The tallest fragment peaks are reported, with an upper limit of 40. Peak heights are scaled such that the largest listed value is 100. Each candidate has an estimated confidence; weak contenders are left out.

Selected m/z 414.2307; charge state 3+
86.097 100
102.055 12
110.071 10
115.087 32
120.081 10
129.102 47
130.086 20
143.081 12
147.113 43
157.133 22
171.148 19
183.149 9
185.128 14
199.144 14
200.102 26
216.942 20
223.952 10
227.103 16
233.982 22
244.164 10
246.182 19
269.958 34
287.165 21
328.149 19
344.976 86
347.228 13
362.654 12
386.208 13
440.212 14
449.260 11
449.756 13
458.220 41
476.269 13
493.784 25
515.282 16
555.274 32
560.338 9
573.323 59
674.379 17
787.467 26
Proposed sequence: KEAEPLPETVK
Confidence in the match: confident
Next best: none
PTMs: none
Monoisotopic mass: 1239.6711 Da
Precursor mass error: -0.6 ppm
Cleavages seen: 7 of 10
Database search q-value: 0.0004
Order taken from the database: K1-E4
Identified fragments:
86.097 100 L/I immonium
102.055 12 E immonium
110.071 10 none
115.087 32 none
120.081 10 none
129.102 47 y1-H2O
130.086 20 y1-NH3
143.081 12 none
147.113 43 y1
157.133 22 none
171.148 19 none
183.149 9 none
185.128 14 none
199.144 14 none
200.102 26 none
216.942 20 none
223.952 10 none
227.103 16 none
233.982 22 none
244.164 10 none
246.182 19 y2
269.958 34 none
287.165 21 y5 2+
328.149 19 int. PET
344.976 86 none
347.228 13 y3
362.654 12 none
386.208 13 none
440.212 14 b4-H2O
449.260 11 none
449.756 13 none
458.220 41 b4
476.269 13 y4
493.784 25 none
515.282 16 none
555.274 32 b5
560.338 9 none
573.323 59 y5
674.379 17 none
787.467 26 none

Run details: Derived from Mus musculus. Conditions of this sample: strain: NRAS-mutated mouse melanoma cells; material: cultured melanoma cells; medium: HAM F-12 with 10% fetal bovine serum; extract: anti-ARAF immunoprecipitation, on-bead tryptic digest. enzyme=trypsin. Instrument used: Q Exactive HF-X. Fragmentation used: HCD.